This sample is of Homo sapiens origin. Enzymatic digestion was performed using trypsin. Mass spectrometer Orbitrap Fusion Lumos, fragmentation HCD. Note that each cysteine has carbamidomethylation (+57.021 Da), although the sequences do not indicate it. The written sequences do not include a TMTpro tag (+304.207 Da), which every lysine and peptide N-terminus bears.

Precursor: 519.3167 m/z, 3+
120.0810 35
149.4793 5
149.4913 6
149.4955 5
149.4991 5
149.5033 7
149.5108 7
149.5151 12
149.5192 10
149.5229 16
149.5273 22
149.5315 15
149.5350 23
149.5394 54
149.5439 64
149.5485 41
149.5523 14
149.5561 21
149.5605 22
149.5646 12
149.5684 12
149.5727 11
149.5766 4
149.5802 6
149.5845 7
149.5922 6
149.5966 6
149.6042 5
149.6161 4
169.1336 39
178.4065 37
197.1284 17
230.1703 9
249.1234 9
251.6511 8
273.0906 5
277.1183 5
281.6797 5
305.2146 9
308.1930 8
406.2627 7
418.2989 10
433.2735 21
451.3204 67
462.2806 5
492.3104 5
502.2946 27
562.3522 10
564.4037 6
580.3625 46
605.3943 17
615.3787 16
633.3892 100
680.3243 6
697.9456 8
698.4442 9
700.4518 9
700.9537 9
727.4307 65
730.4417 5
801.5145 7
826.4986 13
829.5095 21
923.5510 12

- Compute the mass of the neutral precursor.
  By the relation M = (m/z − 1.00728) × 3, M is 1554.928 Da.

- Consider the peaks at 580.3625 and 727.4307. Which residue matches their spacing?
  The observed gap, 147.0682, agrees with the residue mass of phenylalanine (F), 147.0684.

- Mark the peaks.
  {"451.32": "y1 +K", "580.36": "y2 +E", "727.43": "y3 +F", "826.50": "y4 +V", "923.55": "y5 +P", "462.28": "y5++", "433.27": "b1 +Q", "633.39": "b3 +SL", "730.44": "b4 +P", "829.51": "b5 +V", "562.35": "y2-H2O", "281.68": "y2-H2O++", "502.29": "b2-H2O", "615.38": "b3-H2O", "492.31": "a2", "605.39": "a3", "801.51": "a5", "169.13": "internal-PV-CO", "197.13": "internal-PV", "249.12": "internal-FE-CO", "277.12": "internal-FE", "120.08": "imm F", "305.21": "intact tag"}

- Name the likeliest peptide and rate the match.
  QSLPVFEK (very high)

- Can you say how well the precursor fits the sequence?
  The m/z calculates to 519.3162, so the error is +1.0 ppm.

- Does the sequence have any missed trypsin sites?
  No, none.

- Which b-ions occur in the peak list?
  b1, b3, b4 and b5.